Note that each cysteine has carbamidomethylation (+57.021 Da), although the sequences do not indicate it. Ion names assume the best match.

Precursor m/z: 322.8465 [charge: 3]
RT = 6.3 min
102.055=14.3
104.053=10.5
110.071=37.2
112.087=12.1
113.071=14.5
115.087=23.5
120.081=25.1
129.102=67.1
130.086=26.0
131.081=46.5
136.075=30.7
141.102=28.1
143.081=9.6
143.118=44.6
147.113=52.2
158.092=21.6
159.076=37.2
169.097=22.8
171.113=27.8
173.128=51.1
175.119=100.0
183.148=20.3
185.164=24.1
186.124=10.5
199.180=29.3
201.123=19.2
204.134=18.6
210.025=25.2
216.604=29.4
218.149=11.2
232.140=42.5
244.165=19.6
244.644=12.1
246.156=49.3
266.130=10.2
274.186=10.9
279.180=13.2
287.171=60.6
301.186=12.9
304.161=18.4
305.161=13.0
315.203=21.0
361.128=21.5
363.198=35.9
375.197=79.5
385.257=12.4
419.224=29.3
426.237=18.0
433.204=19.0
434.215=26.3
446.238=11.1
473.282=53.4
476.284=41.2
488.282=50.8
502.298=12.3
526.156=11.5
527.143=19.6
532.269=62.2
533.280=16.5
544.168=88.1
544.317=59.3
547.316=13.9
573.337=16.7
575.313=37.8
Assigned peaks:
mz,ion
102.055,imm E
129.102,y1-H2O
130.086,y1-NH3
147.113,y1
201.123,y2-NH3
218.149,y2
279.180,b3-H2O
315.203,y3
375.197,b7^2
426.237,b4
Best candidate: KPAEPEPAK (0.90)
Mods: none
Error: -0.5 ppm
Matched intensity: 17%
Bonds covered: 4 of 8
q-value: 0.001
Precursor neutral mass: 965.518 Da
Stretches of unproven order: K1-E4, P5-E6

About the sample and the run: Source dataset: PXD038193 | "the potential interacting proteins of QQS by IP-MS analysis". Species: Arabidopsis thaliana. Sample details: material: anthers; time: flower stage 12-15; genotype: wild type; extract: anti-FLAG immunoprecipitation. Proteins were subjected to digestion with trypsin. Recorded with HCD fragmentation (instrument: LTQ).